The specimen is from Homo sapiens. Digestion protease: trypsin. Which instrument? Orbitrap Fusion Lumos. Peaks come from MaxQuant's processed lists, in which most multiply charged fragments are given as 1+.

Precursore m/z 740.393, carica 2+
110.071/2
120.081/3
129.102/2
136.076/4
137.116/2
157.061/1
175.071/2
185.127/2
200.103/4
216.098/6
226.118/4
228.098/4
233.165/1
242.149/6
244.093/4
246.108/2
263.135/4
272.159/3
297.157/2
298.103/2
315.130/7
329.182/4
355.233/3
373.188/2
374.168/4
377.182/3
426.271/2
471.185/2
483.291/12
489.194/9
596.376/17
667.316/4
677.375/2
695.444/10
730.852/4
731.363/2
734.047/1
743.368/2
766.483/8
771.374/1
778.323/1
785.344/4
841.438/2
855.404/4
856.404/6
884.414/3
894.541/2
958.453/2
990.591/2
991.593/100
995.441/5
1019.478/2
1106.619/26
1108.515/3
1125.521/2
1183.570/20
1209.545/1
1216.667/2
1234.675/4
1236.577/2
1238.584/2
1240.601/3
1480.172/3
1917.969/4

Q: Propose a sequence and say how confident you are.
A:
1. SSAQDPQAVLGALGR[Label:13C(6)15N(4)]	99%

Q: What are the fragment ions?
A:
b2-H2O: 157.061
b2: 175.071
y1: 185.127
int(AQ): 200.103
int(QD-CO): 216.098
int(PQ): 226.118
b3-H2O: 228.098
y2: 242.149
int(QD): 244.093
b3: 246.108
int(PQA): 297.157
int(AQD): 315.130
y3: 355.233
b4: 374.168
y4: 426.271
b5-H2O: 471.185
y5: 483.291
b5: 489.194
y6: 596.376
y7: 695.444
y8: 766.483
b8: 785.344
b9: 884.414
y9: 894.541
y10: 991.593
y11: 1106.619
y12-H2O: 1216.667
y12: 1234.675

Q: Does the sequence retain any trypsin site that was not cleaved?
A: No missed sites.

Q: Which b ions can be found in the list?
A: b2, b3, b4, b5, b8 and b9.

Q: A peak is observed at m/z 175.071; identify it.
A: The peak at m/z 175.071 comes from b2, that is, the first 2 residues (SS), charge 1+.

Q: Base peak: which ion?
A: The peak at m/z 991.593 is assigned to y10, which represents the last 10 residues (PQAVLGALGR), charge 1+.